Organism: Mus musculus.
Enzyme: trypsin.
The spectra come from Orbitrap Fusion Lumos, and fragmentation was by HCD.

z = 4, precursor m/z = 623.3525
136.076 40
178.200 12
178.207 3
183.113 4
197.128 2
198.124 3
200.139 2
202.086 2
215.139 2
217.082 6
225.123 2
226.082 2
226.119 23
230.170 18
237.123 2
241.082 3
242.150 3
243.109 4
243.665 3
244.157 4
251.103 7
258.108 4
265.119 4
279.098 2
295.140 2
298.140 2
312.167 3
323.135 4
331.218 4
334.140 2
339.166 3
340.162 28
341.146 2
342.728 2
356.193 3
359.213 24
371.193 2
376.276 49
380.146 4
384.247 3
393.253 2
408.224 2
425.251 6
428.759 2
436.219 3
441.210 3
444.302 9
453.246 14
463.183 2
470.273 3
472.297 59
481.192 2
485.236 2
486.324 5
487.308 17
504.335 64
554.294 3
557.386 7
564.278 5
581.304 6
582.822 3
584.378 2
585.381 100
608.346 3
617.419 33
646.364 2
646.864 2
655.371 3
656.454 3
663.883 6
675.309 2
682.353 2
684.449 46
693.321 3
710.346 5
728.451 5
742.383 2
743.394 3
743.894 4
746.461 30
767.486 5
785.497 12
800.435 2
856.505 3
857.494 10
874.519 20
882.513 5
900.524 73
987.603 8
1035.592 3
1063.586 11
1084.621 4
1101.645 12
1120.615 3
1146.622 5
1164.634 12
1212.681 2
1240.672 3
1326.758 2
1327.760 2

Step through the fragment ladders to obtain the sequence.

The precursor m/z of 623.3525 at charge 4+ translates to a neutral mass of 2489.381 Da.

Starting from water plus a proton (19.018), the y series reads from the C-terminus:
y1 376.276: +357.258 = K(+229.16)
y2 504.335: +128.059 = Q
y3 617.419: +113.084 = L/I
y4 746.461: +129.042 = E
y5 874.519: +128.058 = Q
y6 987.603: +113.084 = L/I
y7 1101.645: +114.042 = N
y9 1326.758: +225.113 = a gap that could be P + Q
MH+ minus the last y ion: 1163.63 = an unresolved gap

b series, read from the N-terminus, beginning at a proton (1.007):
b1 359.213: +358.206 = E with the terminal +229.16
b2 472.297: +113.084 = L/I
b3 585.381: +113.084 = L/I
b4 684.449: +99.068 = V
b5 785.497: +101.048 = T
b6 900.524: +115.027 = D
b7 1063.586: +163.062 = Y
b8 1164.634: +101.048 = T

These steps get as far as (+229.16)-ELLVTDYT<gap 225.113>NLQELQK(+229.16), leaving the gaps open. L stands for leucine or isoleucine, which have the same mass.

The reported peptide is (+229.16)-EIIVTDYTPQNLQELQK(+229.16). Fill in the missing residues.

225.113 = PQ (calculated 225.111)
Whole peptide: calculated 2489.378 Da, measured 2489.381.

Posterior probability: 0.99
Fragment ions:
376.276 y1
504.335 y2
617.419 y3
746.461 y4
874.519 y5
987.603 y6
1101.645 y7
1326.758 y9
663.883 y9(2+)
359.213 b1
472.297 b2
585.381 b3
684.449 b4
785.497 b5
900.524 b6
1063.586 b7
1164.634 b8
486.324 y2-H2O
487.308 y2-NH3
244.157 y2-NH3(2+)
728.451 y4-H2O
856.505 y5-H2O
857.494 y5-NH3
428.759 y5-H2O(2+)
1084.621 y7-NH3
1212.681 y8-NH3
655.371 y9-NH3(2+)
767.486 b5-H2O
882.513 b6-H2O
1146.622 b8-H2O
331.218 a1
444.302 a2
557.386 a3
656.454 a4
1035.592 a7
198.124 int(PQ-CO)
217.082 int(TD)
226.119 int(PQ)
237.123 int(YT-CO)
242.150 int(LQ)
243.109 int(QN)
251.103 int(DY-CO)
258.108 int(QE)
265.119 int(YT)
279.098 int(DY)
340.162 int(PQN)
356.193 int(QNL)
371.193 int(LQE)
380.146 int(TDY)
441.210 int(TPQN)
453.246 int(PQNL)
481.192 int(TDYT)
485.236 int(NLQE)
581.304 int(PQNLQ)
710.346 int(PQNLQE)
136.076 imm Y
230.170 cleaved tag
1327.760 y9 13C